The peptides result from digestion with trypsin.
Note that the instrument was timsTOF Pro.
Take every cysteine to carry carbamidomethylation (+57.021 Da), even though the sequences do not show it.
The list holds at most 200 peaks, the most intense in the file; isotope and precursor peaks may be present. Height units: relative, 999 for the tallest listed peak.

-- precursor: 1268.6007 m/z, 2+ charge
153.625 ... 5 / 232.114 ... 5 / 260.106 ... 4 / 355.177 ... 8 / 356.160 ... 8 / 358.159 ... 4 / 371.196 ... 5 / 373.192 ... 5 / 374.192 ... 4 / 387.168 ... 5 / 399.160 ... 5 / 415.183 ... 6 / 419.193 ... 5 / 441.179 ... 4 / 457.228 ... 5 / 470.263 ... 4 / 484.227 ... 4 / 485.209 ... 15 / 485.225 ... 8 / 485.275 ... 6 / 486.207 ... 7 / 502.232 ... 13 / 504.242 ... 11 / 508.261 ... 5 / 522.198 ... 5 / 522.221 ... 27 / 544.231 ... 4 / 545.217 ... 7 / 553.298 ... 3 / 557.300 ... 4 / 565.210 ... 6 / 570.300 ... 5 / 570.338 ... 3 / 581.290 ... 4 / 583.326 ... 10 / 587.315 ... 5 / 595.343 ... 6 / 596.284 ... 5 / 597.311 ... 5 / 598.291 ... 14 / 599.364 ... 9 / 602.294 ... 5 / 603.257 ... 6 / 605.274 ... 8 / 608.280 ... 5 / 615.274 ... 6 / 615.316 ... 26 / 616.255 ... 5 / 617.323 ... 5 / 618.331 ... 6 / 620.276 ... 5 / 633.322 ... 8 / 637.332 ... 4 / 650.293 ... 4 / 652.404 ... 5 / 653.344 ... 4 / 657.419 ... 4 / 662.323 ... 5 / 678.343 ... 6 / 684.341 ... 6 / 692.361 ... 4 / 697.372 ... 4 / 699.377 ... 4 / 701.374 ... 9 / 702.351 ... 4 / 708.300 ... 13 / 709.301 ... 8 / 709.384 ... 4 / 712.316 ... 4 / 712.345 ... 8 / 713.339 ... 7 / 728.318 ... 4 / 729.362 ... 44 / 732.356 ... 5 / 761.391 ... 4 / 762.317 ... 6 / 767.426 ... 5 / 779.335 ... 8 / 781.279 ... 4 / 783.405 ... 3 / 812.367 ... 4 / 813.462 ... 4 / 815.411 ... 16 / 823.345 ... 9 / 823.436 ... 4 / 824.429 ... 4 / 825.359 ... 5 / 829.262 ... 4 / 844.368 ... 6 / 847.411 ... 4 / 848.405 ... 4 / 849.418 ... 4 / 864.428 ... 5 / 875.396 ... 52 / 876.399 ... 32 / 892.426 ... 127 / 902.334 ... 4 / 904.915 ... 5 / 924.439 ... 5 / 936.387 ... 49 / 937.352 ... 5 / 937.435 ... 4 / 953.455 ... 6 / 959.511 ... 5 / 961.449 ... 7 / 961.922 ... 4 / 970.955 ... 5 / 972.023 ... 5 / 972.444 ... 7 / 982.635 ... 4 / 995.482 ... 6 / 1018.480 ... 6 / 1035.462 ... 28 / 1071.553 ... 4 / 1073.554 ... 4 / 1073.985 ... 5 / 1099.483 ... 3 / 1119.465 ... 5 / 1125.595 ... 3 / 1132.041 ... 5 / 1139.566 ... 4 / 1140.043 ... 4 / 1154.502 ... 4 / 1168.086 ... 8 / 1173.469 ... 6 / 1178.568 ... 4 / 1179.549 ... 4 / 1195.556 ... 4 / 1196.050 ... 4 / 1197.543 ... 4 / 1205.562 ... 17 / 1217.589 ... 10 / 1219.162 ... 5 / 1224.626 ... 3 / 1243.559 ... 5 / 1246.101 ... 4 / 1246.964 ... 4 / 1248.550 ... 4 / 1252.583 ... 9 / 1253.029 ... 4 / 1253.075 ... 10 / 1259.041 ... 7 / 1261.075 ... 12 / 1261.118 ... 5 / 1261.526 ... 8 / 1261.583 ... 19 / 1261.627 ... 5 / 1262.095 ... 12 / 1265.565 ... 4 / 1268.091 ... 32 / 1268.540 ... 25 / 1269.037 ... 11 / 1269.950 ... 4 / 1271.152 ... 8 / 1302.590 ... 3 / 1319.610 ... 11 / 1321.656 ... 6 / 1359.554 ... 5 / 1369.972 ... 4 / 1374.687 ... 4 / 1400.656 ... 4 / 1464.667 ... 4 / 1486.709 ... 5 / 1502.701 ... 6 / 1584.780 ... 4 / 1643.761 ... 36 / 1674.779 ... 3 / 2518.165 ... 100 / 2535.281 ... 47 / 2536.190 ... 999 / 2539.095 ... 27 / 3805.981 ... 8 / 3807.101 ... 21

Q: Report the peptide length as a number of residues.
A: Length: 21 residues.

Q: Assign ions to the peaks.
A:
* 522.221 = y4
* 708.300 = y5 +W
* 936.387 = y7 +NN
* 1035.462 = y8 +V
* 1205.562 = y10 +GI
* 1319.610 = y11 +N
* 961.449 = y16^2
* 260.106 = b2 +QM
* 373.192 = b3 +L
* 502.232 = b4 +E
* 615.316 = b5 +I
* 729.362 = b6 +N
* 892.426 = b7 +Y
* 1217.589 = b10 +PVE
* 1302.590 = y11-NH3
* 1073.985 = y18-NH3^2
* 1195.556 = y20-H2O^2
* 355.177 = b3-H2O
* 356.160 = b3-NH3
* 484.227 = b4-H2O
* 485.209 = b4-NH3
* 597.311 = b5-H2O
* 598.291 = b5-NH3
* 875.396 = b7-NH3
* 972.444 = b8-NH3
* 232.114 = a2
* 864.428 = a7
* 2536.190 = precursor
* 470.263 = int(LEIN)
* 709.301 = y5 13C
* 876.399 = b7-NH3 13C
* 1196.050 = y20-H2O^2 13C

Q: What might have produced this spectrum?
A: QMLEINYPVENGIVNNWEDMK
Confidence: near certain, 99%

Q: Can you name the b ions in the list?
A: b2, b3, b4, b5, b6, b7 and b10.

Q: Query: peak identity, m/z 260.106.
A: For m/z 260.106, the assignment is b2: the first 2 residues (QM), charge 1+.